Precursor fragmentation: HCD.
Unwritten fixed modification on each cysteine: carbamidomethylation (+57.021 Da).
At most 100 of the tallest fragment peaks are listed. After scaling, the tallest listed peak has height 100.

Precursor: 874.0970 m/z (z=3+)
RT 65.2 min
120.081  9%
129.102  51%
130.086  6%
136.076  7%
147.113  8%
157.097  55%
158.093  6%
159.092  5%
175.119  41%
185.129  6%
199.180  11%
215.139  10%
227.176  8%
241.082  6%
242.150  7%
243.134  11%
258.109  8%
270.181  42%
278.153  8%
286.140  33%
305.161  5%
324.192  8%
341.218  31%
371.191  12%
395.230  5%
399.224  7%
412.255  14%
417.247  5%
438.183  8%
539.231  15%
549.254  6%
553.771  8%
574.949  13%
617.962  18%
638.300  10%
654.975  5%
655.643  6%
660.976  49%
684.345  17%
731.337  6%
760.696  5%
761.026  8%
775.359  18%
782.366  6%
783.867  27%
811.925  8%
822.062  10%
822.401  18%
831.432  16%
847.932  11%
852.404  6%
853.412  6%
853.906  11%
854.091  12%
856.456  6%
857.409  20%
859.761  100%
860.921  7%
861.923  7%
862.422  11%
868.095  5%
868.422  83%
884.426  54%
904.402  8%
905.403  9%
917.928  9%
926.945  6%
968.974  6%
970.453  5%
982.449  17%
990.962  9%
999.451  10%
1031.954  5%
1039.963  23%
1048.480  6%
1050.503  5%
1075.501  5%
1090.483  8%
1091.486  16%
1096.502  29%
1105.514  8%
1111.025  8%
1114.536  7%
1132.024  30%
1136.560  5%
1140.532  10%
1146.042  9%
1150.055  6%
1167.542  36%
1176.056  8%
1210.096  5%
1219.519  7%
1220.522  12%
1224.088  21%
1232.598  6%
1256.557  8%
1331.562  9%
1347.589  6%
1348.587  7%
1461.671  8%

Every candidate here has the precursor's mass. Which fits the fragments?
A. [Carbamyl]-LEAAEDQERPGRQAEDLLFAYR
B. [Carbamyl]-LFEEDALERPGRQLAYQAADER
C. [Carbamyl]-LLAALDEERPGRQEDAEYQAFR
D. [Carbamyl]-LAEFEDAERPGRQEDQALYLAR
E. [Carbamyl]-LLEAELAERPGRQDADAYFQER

C, that is, [Carbamyl]-LLAALDEERPGRQEDAEYQAFR. Matched ions (b and y): 4 for A, 3 for B, 20 for C, 3 for D and 7 for E.

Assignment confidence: almost certain, 99%
Marked peaks:
120.08,immonium F
129.10,a1
136.08,immonium Y
157.10,b1
158.09,y1-NH3
175.12,y1
185.13,LA internal
258.11,QE internal
270.18,b2
305.16,y2-NH3
341.22,b3
371.19,AALD internal
412.26,b4
684.35,y5
760.70,y19 3+
761.03,y19 3+ isotope
775.36,y13-NH3 2+
783.87,y13 2+
822.06,y21 3+
822.40,y21 3+ isotope
853.41,y14-NH3 2+
861.92,y14 2+
862.42,y14 2+ isotope
868.10,prec-H2O 3+
868.42,prec-NH3 3+
884.43,y7
917.93,y15-NH3 2+
968.97,b17 2+
982.45,y16-NH3 2+
990.96,y16 2+
999.45,y8
1039.96,y17-NH3 2+
1048.48,y17 2+
1050.50,b18 2+
1096.50,y18-NH3 2+
1114.54,b19 2+
1132.02,y19-NH3 2+
1140.53,y19 2+
1150.06,b20 2+
1167.54,y20-NH3 2+
1176.06,y20 2+
1224.09,y21-NH3 2+
1232.60,y21 2+
1256.56,y10